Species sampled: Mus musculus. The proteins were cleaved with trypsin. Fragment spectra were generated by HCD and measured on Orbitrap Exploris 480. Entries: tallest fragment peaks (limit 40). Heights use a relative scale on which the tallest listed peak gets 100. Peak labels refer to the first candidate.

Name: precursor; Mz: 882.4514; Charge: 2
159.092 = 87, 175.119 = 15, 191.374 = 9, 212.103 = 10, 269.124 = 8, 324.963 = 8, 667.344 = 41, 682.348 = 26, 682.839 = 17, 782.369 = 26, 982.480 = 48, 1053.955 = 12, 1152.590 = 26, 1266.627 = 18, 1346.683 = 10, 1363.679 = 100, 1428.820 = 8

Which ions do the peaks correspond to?
175.119	y1 +R
667.344	y5
782.369	y6 +D
982.480	y8 +TV
1152.590	y10 +GL
1266.627	y11 +N
1363.679	y12 +P
682.348	y12++
212.103	int PN
269.124	int PNG
159.092	immonium W

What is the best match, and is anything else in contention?
  ITWPNGLTVDYVTER (very high, 99%)

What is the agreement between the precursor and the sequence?
Theory gives m/z 882.4518; the error is then -0.4 ppm.

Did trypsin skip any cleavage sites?
No missed cleavages.

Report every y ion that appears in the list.
y1, y5, y6, y8, y10, y11 and y12.